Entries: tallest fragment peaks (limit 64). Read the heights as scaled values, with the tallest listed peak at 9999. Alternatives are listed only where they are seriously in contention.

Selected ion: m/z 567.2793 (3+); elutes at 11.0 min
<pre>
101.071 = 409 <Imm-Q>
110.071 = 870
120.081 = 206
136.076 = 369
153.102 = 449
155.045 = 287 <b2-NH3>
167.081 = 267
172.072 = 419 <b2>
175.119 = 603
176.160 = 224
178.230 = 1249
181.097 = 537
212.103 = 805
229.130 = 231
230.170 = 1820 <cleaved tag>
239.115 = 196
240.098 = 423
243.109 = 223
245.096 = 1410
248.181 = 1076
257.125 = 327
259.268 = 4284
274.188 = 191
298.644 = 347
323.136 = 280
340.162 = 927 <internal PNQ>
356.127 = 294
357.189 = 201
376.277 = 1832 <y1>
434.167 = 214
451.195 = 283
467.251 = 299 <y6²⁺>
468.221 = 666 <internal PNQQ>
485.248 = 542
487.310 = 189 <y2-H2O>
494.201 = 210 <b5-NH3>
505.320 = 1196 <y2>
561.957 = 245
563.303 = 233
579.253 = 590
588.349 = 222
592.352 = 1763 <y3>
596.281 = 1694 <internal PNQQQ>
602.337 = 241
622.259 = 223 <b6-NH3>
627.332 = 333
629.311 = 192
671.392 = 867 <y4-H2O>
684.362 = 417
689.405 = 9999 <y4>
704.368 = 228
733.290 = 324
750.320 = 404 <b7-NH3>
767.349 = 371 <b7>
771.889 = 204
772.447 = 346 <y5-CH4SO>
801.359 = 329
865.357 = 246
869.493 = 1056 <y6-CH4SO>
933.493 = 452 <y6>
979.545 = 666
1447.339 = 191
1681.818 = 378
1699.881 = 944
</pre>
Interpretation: GNPNQQQPM[Oxidation]PSEK[TMT6plex] (prob. 0.98)
Modifications: oxidation on M9 and a TMT 6/10/11-plex tag on K13
Precursor error: -2.2 ppm
Backbone bonds with an ion: 6 of 12
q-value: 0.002
Observed mass: 1698.816 Da
Order not fixed by the main ion series: G1-N2, P3-Q7, P8-M9

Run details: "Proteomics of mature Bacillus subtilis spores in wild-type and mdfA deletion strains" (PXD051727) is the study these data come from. The sample comes from Bacillus subtilis PY79. The study asks how metabolic differentiation during sporulation, which depends on the mdfA (yjbA) gene, affects the proteome of mature Bacillus subtilis spores. Wild-type and mdfA deletion spores were labelled with two TMT10plex tags (129C and 130N), combined, and split into eight high-pH reversed-phase fractions. Recorded for this sample: strain: PY79; material: mature spores; extract: high pH reversed-phase peptide fraction; fraction: 1. Protease used: trypsin. Run on Orbitrap Fusion.